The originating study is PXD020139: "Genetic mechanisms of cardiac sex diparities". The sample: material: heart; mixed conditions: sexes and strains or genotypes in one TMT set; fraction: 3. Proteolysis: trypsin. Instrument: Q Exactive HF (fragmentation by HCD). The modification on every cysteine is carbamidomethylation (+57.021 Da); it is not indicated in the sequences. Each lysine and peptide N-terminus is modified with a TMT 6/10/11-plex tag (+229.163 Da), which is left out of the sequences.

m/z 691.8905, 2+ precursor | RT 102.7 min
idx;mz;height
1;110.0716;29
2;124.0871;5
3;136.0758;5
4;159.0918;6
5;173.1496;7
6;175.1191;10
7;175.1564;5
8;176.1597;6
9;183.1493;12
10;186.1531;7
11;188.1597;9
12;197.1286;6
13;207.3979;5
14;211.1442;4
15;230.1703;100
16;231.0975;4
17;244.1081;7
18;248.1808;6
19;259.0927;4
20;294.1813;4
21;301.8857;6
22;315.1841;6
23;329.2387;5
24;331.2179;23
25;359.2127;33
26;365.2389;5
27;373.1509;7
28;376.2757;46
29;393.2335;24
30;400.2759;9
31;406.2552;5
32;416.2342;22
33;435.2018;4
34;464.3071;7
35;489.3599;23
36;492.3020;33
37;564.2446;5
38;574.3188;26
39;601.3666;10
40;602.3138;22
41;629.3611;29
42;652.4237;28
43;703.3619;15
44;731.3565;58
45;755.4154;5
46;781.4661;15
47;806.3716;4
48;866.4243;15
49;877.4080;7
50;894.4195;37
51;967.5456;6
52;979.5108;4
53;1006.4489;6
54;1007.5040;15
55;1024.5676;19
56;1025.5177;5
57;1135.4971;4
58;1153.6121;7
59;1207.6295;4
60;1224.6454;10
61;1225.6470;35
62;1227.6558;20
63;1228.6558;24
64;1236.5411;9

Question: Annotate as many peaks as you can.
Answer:
136.0758: immonium Y
159.0918: immonium W
230.1703: tag ion
244.1081: int. GW
331.2179: a1
359.2127: b1
373.1509: int. GWE
376.2757: y1
416.2342: b2
489.3599: y2
574.3188: a3
602.3138: b3
652.4237: y3
703.3619: a4
731.3565: b4
781.4661: y4
866.4243: a5
894.4195: b5
967.5456: y5
979.5108: a6
1007.5040: b6
1024.5676: y6

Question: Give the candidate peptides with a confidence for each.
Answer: EGWEYLK (confidence 0.99)
Another precursor seems to contribute: YVHPLTEEAIEEMER/3 at m/z 692.35, with y1 175.1191, y3 435.2018, b2 492.3020, y4 564.2446, b3 629.3611, y6 806.3716, y7 877.4080, y8 1006.4489, y9 1135.4971, y10 1236.5411